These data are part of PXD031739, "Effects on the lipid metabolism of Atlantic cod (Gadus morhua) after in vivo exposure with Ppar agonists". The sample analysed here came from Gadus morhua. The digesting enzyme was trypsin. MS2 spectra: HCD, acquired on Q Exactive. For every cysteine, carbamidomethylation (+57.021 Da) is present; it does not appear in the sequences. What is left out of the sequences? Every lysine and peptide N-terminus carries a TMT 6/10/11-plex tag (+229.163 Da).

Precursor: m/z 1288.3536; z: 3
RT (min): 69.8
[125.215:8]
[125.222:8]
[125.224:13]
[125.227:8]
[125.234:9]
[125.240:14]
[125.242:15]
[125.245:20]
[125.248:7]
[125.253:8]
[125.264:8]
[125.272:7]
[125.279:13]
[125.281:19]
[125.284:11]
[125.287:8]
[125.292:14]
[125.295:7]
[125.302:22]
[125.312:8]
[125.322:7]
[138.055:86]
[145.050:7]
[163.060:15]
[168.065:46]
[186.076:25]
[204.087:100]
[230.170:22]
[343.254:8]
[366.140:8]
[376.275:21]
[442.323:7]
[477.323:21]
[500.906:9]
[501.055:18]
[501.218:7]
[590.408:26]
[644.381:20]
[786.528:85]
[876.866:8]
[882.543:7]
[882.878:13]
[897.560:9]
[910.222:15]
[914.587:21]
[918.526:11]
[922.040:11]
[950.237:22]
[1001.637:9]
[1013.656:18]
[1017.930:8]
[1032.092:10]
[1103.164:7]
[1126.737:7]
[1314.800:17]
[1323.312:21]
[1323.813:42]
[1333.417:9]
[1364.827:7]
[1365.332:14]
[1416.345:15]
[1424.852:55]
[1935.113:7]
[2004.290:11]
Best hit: LVSDKVN[Glycan:HexNAc2Hex5]GTFIVQPVLTK via the M+1 peak (prob. 0.90)
Modified residues: an N-glycan of composition HexNAc2Hex5 on N7
Chemical formula: C160[13C]12H288N27[15N]3O67
Theoretical neutral mass: 3861.0365 Da
Backbone bonds with an ion: 11 of 17
Taxon: Gadus morhua
Precursor neutral mass: 3862.039 Da (M+1 peak)
Ions assigned: 376.275 y1, 477.323 y2, 590.408 y3, 786.528 y5, 914.587 y6, 1013.656 y7, 1126.737 y8, 343.254 b1, 442.323 b2, 644.381 b4, 1001.637 b5, 897.560 y6-NH3, 922.040 b13-NH3^2+, 138.055 oxonium HexNAc fragment, 168.065 oxonium HexNAc-2H2O, 186.076 oxonium HexNAc-H2O, 204.087 oxonium HexNAc, 366.140 oxonium HexHexNAc, 882.543 Y0^3+, 950.237 Y1^3+, 1017.930 Y2^3+, 1323.312 Y0^2+, 1424.852 Y1^2+, 230.170 tag ion, 882.878 Y0^3+ M+1, 1323.813 Y0^2+ M+1